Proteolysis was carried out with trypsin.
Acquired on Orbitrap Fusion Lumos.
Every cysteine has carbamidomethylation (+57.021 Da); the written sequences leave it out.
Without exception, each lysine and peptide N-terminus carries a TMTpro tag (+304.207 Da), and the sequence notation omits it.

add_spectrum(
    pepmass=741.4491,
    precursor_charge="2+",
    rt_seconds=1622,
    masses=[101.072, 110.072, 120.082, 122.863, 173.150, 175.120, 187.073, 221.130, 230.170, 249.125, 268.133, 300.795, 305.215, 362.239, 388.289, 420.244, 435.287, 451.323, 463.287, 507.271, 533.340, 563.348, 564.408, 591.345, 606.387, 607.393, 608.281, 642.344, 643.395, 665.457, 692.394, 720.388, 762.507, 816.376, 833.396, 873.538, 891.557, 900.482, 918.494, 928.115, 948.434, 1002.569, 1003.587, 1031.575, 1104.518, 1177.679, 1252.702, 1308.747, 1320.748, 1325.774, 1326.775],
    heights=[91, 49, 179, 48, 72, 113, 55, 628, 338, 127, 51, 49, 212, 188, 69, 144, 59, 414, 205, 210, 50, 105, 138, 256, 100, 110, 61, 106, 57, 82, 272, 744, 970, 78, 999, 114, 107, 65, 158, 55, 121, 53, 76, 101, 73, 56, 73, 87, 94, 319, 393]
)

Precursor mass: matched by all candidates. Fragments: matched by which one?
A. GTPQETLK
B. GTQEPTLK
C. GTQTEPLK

Answer: B
Matched ions (b and y): 7 for A, 11 for B and 9 for C.

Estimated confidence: confident
Peak annotations:
mz,ion
451.323,y1
564.408,y2
665.457,y3
762.507,y4
891.557,y5
362.239,b1
463.287,b2
591.345,b3
720.388,b4
918.494,b6
1031.575,b7
873.538,y5-H2O
900.482,b6-H2O
435.287,a2
563.348,a3
692.394,a4
1003.587,a7
101.072,Q immonium
305.215,tag ion